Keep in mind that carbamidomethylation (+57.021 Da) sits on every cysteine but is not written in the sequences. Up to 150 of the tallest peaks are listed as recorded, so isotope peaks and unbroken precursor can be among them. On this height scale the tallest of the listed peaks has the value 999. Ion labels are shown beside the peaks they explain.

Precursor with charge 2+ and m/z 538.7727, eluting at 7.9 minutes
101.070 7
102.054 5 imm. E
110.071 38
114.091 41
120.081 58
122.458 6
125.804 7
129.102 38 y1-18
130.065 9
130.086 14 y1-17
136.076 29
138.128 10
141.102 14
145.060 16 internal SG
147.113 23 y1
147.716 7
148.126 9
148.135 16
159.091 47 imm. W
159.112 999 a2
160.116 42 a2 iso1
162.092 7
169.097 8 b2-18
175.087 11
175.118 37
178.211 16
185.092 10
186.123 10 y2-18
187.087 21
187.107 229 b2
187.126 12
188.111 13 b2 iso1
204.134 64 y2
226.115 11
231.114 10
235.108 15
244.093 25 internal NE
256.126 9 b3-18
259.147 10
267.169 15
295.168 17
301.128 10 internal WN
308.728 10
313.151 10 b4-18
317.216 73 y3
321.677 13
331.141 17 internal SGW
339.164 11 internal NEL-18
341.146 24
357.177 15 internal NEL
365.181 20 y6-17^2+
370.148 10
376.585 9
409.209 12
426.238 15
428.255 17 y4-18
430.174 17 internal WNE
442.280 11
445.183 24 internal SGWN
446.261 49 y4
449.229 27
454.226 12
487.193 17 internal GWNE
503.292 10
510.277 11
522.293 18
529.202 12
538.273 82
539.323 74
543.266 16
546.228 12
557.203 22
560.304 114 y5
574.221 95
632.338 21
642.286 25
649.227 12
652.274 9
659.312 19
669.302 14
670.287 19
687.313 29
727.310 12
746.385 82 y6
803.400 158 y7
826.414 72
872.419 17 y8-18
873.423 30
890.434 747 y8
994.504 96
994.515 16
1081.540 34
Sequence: SVSGWNELGK [0.99]
Formula: C47H73N13O16
Calculated monoisotopic mass: 1075.5298 Da
Order taken from the database: S1-V2

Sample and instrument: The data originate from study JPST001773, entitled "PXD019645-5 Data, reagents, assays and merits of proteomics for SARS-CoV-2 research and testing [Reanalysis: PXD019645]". Protein digestion was performed with trypsin. Spectra were acquired on Orbitrap Fusion Lumos.